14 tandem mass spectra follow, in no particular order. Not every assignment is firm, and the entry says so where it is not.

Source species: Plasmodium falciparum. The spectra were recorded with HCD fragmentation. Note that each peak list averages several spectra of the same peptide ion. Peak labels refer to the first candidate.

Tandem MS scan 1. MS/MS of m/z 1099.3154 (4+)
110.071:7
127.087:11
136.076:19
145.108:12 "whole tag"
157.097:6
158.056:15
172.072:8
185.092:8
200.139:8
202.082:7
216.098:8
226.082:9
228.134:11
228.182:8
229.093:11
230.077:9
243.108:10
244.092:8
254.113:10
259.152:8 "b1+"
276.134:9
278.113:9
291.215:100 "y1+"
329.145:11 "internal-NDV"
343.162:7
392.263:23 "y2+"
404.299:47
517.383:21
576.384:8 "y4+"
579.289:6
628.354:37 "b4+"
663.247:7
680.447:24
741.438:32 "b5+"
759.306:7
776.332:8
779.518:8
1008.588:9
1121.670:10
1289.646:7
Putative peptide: (itraq4)-NIQQIFQQNILENDVLNQETEEEM(ox)EK(itraq4)QVEAITK(itraq4)
Posterior probability: 60%
Competing matches: none found

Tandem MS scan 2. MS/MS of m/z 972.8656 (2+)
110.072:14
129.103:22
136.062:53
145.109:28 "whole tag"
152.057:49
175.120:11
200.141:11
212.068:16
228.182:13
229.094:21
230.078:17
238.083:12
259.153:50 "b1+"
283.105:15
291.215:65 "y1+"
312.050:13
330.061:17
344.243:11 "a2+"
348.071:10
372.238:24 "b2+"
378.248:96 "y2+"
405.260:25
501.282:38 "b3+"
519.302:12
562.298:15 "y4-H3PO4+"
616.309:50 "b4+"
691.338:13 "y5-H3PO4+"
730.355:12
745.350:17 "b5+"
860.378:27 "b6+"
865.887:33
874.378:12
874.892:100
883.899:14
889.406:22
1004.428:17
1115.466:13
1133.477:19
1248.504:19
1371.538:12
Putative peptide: (itraq4)-NIEDEDS(ph)EES(ph)DSK(itraq4)
Posterior probability: 99%
Competing matches: none found

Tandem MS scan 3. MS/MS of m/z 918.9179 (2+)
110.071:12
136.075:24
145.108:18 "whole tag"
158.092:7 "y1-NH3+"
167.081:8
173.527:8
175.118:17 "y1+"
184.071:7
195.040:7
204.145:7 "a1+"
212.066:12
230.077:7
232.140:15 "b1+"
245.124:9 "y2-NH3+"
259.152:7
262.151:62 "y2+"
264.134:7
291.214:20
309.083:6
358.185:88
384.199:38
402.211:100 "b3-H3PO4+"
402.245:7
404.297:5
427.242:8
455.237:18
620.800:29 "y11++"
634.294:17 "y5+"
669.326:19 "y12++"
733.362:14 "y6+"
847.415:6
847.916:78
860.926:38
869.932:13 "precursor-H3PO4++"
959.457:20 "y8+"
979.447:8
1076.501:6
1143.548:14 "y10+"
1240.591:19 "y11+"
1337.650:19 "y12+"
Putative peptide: (itraq4)-STS(ph)PPPSPEVWADSR
Posterior probability: 98%
Competing matches: none found

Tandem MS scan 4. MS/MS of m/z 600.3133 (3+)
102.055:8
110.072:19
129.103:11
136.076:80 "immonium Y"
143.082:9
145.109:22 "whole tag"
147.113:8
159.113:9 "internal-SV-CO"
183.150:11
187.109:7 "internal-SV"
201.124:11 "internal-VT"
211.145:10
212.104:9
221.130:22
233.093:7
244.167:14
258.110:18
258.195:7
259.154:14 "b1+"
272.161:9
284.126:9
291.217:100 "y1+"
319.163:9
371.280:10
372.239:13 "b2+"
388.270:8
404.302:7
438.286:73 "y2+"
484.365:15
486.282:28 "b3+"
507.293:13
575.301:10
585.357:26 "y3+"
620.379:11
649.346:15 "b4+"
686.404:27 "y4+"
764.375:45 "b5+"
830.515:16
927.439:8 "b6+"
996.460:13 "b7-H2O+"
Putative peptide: (itraq4)-NLNYDYSVTFFK(itraq4)
Posterior probability: 99%
Competing matches: none found

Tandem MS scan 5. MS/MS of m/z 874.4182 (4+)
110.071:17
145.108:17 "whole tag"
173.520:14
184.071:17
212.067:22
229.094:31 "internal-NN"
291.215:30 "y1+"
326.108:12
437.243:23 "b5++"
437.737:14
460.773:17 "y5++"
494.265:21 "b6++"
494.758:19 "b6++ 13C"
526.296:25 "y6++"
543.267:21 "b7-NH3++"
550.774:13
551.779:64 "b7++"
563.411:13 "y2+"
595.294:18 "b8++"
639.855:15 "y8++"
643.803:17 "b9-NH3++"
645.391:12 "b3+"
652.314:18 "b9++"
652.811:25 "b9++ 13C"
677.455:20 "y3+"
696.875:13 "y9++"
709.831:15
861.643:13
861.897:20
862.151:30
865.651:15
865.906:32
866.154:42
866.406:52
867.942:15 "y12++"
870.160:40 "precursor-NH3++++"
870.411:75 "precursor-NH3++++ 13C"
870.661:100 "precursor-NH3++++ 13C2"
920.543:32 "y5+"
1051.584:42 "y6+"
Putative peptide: (itraq4)-NK(itraq4)NNNNDSNNNNDNNNNNIMNENK(itraq4)K(itraq4)
Posterior probability: 99%
Competing matches: none found

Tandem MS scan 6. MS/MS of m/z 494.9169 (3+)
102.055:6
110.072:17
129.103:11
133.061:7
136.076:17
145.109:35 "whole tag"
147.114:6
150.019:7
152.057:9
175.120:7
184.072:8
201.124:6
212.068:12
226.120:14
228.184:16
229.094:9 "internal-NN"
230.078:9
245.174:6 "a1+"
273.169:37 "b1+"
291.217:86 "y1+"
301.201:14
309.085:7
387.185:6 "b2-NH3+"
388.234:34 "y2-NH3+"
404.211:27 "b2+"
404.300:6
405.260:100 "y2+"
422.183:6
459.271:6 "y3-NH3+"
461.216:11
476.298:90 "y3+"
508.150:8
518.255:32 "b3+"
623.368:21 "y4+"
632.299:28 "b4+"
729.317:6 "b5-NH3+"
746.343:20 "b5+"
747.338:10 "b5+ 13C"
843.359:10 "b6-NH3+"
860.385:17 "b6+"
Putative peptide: (itraq4)-QMNNNNFANK(itraq4)
Posterior probability: 99%
Competing matches: none found

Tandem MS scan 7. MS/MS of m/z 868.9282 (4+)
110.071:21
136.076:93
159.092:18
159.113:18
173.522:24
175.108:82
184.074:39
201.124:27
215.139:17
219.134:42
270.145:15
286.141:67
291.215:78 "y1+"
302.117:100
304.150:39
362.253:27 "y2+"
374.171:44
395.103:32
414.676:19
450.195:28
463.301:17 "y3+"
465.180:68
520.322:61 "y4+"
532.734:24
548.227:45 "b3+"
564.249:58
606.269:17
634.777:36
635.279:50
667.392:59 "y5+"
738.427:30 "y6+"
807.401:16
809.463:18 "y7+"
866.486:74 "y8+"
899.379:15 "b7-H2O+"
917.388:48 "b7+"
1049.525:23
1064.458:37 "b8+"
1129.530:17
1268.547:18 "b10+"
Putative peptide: (itraq4)-QC(cam)DPNSAFFGFMGIAASSIFSNLGAAFGTAK(itraq4)
Posterior probability: 90%
Competing matches: none found

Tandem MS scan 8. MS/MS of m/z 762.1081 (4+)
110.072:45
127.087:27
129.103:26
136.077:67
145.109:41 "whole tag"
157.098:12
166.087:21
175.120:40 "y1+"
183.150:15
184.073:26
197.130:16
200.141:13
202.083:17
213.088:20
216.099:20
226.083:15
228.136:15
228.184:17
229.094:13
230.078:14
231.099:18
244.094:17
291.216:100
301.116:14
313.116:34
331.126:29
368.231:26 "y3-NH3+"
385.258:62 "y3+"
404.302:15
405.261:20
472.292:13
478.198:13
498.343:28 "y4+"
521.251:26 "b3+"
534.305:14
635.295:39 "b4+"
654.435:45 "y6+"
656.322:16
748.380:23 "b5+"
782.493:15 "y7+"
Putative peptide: (itraq4)-NFDNLS(ph)NSNSQITEMTNEQGVIPLR
Posterior probability: 35%
Competing matches: (itraq4)-NFDNLSNS(ph)NSQITEMTNEQGVIPLR (prob. 15%); (itraq4)-NFDNLSNSNS(ph)QITEMTNEQGVIPLR (prob. 15%); (itraq4)-NFDNLSNSNSQITEMT(ph)NEQGVIPLR (prob. 15%)
The fragments leave the site open.

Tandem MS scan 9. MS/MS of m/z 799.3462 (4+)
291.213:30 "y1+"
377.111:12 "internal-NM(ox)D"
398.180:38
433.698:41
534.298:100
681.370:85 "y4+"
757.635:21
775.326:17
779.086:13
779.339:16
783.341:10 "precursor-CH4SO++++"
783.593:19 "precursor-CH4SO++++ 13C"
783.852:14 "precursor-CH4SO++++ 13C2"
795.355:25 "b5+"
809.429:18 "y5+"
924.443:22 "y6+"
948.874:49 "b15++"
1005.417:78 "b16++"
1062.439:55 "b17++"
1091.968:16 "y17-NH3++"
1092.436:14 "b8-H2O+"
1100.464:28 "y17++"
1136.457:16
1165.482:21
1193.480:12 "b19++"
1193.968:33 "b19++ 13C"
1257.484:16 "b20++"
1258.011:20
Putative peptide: (itraq4)-NFQM(ox)NAEDDDNNRGDINM(ox)DQFNEK(itraq4)
Posterior probability: 90%
Competing matches: none found

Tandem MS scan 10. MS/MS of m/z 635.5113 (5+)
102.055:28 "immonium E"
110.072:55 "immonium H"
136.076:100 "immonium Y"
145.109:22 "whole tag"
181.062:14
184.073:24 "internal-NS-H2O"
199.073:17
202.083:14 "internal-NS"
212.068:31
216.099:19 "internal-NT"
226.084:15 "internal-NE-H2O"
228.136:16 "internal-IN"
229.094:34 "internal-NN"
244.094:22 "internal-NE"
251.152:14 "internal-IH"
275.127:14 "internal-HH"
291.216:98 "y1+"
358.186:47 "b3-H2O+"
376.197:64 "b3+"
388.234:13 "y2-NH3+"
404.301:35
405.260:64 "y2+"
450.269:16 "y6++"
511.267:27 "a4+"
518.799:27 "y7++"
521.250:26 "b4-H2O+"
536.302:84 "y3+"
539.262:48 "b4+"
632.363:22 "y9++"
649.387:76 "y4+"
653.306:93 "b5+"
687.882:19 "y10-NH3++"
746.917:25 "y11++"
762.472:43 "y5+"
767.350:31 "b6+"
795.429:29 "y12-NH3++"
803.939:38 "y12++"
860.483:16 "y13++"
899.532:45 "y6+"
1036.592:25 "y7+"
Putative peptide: (itraq4)-SGSYNNSNNNEEINTQNIHHIIMNK(itraq4)
Posterior probability: 99%
Competing matches: none found

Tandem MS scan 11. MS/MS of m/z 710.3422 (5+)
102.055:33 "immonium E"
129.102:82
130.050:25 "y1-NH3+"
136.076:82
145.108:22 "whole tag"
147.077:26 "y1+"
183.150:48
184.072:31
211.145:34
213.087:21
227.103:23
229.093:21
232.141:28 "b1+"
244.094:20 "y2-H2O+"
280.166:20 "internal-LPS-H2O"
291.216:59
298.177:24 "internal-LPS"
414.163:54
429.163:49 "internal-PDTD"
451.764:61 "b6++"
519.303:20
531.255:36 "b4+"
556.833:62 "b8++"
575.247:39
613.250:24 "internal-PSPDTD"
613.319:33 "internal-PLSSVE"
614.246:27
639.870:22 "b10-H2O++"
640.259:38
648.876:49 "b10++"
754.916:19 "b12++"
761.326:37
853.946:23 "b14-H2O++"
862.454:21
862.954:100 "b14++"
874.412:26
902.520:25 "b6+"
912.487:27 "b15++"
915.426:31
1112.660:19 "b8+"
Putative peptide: (itraq4)-SPSDVK(itraq4)PLPSPDTDVPLSSVEIENPETS(ph)DQ
Posterior probability: 30%
Competing matches: (itraq4)-SPSDVK(itraq4)PLPSPDTDVPLSSVEIENPET(ph)SDQ (prob. 20%); (itraq4)-SPSDVK(itraq4)PLPSPDTDVPLS(ph)SVEIENPETSDQ (prob. 15%); (itraq4)-SPSDVK(itraq4)PLPSPDTDVPLSS(ph)VEIENPETSDQ (prob. 15%)
The fragments leave the site open.

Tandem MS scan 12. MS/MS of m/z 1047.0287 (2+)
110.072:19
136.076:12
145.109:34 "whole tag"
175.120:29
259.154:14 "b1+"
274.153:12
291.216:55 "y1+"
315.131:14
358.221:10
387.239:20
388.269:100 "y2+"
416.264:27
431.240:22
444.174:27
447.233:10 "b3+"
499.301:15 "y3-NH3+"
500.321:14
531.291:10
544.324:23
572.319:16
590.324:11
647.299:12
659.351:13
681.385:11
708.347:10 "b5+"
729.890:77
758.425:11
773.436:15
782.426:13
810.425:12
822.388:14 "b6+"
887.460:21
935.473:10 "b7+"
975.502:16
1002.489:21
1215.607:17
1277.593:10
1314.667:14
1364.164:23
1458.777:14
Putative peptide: (itraq4)-NTSFNNLDNDINAQPK(itraq4)
Posterior probability: 90%
Competing matches: none found

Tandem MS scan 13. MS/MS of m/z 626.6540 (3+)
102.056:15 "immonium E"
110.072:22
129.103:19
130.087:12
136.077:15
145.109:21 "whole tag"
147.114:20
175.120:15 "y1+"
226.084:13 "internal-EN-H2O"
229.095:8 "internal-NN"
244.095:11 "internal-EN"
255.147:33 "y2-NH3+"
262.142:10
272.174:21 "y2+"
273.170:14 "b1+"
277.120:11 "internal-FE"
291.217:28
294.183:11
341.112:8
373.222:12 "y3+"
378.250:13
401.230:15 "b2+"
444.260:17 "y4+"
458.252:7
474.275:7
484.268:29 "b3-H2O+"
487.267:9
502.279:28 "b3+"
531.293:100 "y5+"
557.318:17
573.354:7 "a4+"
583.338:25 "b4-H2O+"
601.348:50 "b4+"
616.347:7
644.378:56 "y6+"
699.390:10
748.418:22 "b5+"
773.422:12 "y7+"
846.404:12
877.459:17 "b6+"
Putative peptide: (itraq4)-QQTVFENNEISATPR
Posterior probability: 99%
Competing matches: none found

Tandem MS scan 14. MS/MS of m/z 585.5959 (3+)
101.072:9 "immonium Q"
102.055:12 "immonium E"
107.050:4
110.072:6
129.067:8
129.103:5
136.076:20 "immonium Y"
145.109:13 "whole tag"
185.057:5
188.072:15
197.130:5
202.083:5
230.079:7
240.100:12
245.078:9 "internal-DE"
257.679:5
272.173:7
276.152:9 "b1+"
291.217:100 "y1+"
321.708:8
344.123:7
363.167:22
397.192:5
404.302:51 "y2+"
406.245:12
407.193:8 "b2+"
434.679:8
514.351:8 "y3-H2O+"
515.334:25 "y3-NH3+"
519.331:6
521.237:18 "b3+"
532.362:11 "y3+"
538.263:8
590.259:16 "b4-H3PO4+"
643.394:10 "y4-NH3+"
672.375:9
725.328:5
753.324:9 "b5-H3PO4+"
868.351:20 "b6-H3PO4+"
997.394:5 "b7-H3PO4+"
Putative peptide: (itraq4)-MMNS(ph)YDEQQLK(itraq4)
Posterior probability: 99%
Competing matches: none found